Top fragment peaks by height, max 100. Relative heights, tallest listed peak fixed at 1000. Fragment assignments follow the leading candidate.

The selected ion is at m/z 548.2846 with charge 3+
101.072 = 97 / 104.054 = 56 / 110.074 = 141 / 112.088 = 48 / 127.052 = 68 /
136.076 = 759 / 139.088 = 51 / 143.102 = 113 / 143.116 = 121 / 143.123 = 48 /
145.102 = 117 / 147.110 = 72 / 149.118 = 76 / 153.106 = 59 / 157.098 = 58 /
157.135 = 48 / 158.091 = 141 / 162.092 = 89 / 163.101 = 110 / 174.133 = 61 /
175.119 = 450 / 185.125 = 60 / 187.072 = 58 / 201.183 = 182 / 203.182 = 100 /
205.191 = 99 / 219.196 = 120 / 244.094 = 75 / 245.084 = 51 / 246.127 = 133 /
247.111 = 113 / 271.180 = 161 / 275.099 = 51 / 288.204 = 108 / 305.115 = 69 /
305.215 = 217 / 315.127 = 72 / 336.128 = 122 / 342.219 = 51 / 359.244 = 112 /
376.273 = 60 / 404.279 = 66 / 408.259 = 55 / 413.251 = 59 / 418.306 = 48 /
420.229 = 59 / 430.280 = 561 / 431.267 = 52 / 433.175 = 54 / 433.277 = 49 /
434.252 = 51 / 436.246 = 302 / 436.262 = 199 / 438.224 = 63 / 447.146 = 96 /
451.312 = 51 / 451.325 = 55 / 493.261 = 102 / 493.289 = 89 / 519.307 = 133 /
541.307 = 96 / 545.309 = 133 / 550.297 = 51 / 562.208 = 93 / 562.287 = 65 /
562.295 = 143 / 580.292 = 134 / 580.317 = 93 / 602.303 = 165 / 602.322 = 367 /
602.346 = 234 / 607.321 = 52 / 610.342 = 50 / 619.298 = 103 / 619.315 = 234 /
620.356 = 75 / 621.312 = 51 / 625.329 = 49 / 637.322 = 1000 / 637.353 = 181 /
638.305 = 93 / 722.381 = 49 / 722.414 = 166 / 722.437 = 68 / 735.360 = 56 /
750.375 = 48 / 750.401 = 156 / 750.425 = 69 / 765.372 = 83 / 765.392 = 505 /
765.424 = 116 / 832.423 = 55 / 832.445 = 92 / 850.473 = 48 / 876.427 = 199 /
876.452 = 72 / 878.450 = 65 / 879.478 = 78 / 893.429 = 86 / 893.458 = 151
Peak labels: 101.072 [imm(Q)] | 104.054 [imm(M)] | 112.088 [imm(R-NH3)] | 136.076 [imm(Y)] | 158.091 [y1-NH3] | 175.119 [y1] | 187.072 [DA internal] | 244.094 [GDA internal] | 271.180 [y2-NH3] | 288.204 [y2] | 305.215 [whole tag] | 342.219 [y3-NH3] | 359.244 [y3] | 408.259 [a1] | 413.251 [y4-NH3] | 430.280 [y4] | 436.246 [b1] | 438.224 [y8-H2O^2] | 545.309 [y5] | 562.295 [b3-H2O] | 580.317 [b3] | 602.322 [y6] | 619.315 [b4-H2O] | 637.322 [b4] | 750.401 [b5] | 765.392 [y7] | 876.427 [y8-NH3] | 893.458 [y8]
Proposed peptide: (itraq8)-MGSGIQYGDAALR
Probability: 99%
Calculated monoisotopic mass: 1641.8451 Da
Explained intensity: 51%
Cleavages seen: 11 of 12
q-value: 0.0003
Precursor neutral mass: 1641.832 Da

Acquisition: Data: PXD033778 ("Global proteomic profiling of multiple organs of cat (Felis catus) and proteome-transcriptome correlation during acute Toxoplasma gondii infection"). The analysed material came from Felis catus. Sample conditions: time: 7 days post-infection. Enzymatic digestion was performed using trypsin. The instrument in this experiment was TripleTOF 5600.